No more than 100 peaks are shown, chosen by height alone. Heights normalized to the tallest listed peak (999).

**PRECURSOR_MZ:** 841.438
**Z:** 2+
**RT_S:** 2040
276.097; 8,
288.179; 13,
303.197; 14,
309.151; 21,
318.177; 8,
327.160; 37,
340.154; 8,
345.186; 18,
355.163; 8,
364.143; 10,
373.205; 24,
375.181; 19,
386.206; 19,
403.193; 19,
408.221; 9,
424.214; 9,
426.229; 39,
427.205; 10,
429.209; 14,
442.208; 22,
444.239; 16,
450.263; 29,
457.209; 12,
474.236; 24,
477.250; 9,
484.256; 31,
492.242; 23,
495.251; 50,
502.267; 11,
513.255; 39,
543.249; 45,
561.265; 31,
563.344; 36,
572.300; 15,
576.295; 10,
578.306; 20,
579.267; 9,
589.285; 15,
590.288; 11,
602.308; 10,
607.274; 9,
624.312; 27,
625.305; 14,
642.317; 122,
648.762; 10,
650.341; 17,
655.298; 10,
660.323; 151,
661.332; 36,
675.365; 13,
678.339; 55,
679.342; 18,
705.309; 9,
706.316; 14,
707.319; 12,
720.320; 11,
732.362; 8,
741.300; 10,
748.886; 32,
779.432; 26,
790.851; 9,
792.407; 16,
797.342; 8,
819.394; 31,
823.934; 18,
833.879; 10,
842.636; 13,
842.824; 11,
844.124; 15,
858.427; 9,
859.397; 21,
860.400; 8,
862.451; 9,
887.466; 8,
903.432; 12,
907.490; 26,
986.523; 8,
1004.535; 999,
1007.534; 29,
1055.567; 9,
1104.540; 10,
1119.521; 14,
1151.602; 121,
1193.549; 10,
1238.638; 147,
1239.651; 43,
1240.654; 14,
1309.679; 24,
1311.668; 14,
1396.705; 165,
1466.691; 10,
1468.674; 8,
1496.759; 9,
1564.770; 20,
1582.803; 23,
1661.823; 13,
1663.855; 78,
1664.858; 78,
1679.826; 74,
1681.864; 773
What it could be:
- VSVSASFPQSEIFGVK | 0.99
Modifications: none | Molecular formula: C77H120N18O24 | Share of listed intensity explained: 68% | Source protein: Translocon-associated protein subunit alpha (PDIGIT_LOCUS14072, A0A9W4UTW7) | Residues: 88-103 | Taxon: Periconia digitata | Observed mass: 1680.861 Da | Stretches of unproven order: S2-V3, S10-E11, G14-K16
Matched peaks: 303.197 y3, 450.263 y4, 563.344 y5, 779.432 y7, 907.490 y8, 1004.535 y9, 1151.602 y10, 576.295 y10++, 1238.638 y11, 1309.679 y12, 1396.705 y13, 1582.803 y15, 373.205 b4, 444.239 b5, 678.339 b7, 1119.521 b11, 675.365 y6-NH3, 986.523 y9-H2O, 1564.770 y15-H2O, 426.229 b5-H2O, 513.255 b6-H2O, 660.323 b7-H2O, 1681.864 precursor, 318.177 internal-IFG, 403.193 internal-ASFP, 661.332 b7-H2O M+1, 679.342 b7 M+1, 1239.651 y11 M+1, 1240.654 y11 M+2

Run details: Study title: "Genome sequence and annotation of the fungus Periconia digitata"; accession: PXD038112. Organism: Periconia digitata. Sample conditions: strain: Y3 (CNCM I-4278); material: mycelium. Digested with trypsin. Mass spectrometer used: timsTOF Pro.